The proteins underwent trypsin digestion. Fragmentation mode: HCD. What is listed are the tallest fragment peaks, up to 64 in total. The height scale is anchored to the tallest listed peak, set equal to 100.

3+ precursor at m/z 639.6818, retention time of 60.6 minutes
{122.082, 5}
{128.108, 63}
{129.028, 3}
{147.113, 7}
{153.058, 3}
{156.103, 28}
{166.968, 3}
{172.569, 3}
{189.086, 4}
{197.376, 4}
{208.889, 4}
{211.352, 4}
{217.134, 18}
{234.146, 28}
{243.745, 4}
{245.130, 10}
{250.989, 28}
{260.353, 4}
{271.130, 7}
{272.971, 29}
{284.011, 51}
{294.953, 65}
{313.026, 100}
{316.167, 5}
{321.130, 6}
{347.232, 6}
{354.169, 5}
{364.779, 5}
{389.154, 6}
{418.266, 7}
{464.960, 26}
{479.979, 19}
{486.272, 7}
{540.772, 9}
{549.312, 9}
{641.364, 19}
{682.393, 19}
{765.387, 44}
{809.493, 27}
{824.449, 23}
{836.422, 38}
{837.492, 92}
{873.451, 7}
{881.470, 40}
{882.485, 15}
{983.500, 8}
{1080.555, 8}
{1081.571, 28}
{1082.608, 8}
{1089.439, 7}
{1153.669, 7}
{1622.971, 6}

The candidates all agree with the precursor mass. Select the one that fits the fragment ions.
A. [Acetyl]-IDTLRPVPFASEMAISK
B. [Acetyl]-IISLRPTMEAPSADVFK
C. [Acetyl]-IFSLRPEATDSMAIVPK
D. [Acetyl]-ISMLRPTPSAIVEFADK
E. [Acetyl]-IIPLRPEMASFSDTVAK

[Acetyl]-IDTLRPVPFASEMAISK (A). b and y ions with a match: 15 for A, 3 for B, 3 for C, 3 for D and 4 for E.

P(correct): 0.99
Fragment ions:
- 147.11: y1 +K
- 234.15: y2 +S
- 347.23: y3 +I
- 418.27: y4 +A
- 549.31: y5 +M
- 765.39: y7 +SE
- 836.42: y8 +A
- 983.50: y9 +F
- 1080.56: y10 +P
- 540.77: y10²⁺
- 881.47: y16²⁺
- 156.10: b1 +[Acetyl]-I
- 271.13: b2 +D
- 641.36: b5 +TLR
- 837.49: b7 +PV
- 354.17: b3-H2O
- 128.11: a1
- 809.49: a7
- 217.13: int. PF-CO
- 245.13: int. PF
- 316.17: int. PFA
- 486.27: int. DTLR